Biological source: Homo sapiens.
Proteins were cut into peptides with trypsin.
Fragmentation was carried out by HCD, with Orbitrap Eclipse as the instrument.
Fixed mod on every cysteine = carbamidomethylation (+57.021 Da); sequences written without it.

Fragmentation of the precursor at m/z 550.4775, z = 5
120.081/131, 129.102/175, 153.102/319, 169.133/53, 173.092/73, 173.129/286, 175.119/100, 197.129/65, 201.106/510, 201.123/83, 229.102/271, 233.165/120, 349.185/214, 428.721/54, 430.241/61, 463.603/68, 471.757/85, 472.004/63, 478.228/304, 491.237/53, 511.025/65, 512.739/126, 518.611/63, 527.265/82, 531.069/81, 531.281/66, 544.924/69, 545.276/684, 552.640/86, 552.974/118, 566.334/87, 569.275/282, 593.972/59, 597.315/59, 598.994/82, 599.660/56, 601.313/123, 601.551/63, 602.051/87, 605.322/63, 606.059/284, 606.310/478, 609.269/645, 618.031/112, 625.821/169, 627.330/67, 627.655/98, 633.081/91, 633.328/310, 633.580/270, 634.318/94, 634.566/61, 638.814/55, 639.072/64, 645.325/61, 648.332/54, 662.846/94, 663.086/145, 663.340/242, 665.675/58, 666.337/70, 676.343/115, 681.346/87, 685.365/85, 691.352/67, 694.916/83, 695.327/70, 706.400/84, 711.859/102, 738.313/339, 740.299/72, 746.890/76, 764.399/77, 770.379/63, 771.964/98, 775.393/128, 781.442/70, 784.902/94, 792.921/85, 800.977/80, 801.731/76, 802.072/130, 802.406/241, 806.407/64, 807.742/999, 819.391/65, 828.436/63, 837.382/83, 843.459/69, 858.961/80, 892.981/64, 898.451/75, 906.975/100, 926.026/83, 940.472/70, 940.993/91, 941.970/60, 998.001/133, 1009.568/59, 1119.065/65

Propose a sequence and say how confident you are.
VPMPSNKDYVVRPKWNVEMESSR (0.99)

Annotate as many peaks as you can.
| m/z | ion |
|---|---|
| 169.133 | a2 |
| 175.119 | y1 |
| 197.129 | b2 |
| 349.185 | y3 |
| 478.228 | y4 |
| 609.269 | y5 |
| 627.330 | y15^3 |
| 665.675 | y16^3 |
| 685.365 | b12-NH3^2 |
| 738.313 | y6 |
| 775.393 | y19^3 |
| 807.742 | y20^3 |
| 837.382 | y7 |
| 858.961 | y14^2 |
| 940.472 | y15^2 |
| 998.001 | y16^2 |
| 1119.065 | y18^2 |

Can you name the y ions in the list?
y1, y3, y4, y5, y6, y7, y14, y15, y16, y18, y19 and y20.

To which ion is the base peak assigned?
The peak at m/z 807.742 is y20^3: the last 20 residues (PSNKDYVVRPKWNVEMESSR), charge 3+.